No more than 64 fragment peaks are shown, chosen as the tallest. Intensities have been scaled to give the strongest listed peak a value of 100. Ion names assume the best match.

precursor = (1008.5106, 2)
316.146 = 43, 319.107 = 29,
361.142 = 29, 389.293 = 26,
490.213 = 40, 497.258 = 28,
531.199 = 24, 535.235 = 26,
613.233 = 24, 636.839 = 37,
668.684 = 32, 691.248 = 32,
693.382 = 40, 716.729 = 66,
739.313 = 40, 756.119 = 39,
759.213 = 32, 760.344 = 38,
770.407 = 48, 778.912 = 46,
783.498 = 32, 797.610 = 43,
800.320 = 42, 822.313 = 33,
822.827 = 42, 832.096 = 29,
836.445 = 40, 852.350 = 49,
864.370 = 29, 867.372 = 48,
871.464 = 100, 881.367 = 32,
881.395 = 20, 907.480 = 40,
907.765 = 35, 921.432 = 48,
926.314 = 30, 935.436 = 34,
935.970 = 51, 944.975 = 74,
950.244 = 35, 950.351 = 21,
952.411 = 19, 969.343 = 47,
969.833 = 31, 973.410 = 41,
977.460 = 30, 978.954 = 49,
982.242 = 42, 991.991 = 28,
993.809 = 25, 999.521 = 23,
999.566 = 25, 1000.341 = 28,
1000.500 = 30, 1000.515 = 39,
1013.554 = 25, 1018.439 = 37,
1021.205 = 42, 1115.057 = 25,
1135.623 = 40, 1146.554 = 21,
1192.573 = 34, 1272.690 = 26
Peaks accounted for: {"1135.623": "y11", "1272.690": "y12", "636.839": "y12++", "693.382": "y13++", "778.912": "y15++", "907.480": "y18++", "881.395": "b8", "1018.439": "b9", "1146.554": "b10", "935.436": "b18++", "770.407": "y15-NH3++", "613.233": "b6-H2O", "864.370": "b8-NH3", "319.107": "a3", "999.521": "p-H2O++"}
Proposed peptide: [Formyl]-C[Propionamide]GSLGNIHHKPGGGQVEVK
ID confidence: doubtful, 20%
Competing matches: C[Propionamide]GS[Formyl]LGNIHHKPGGGQVEVK [doubtful, 10%]
The site of the modification is ambiguous.
Precursor neutral mass: 2015.007 Da

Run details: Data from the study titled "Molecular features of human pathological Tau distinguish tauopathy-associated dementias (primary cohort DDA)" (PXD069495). The specimen is from Homo sapiens. Digestion enzyme: trypsin. The data come from timsTOF Pro.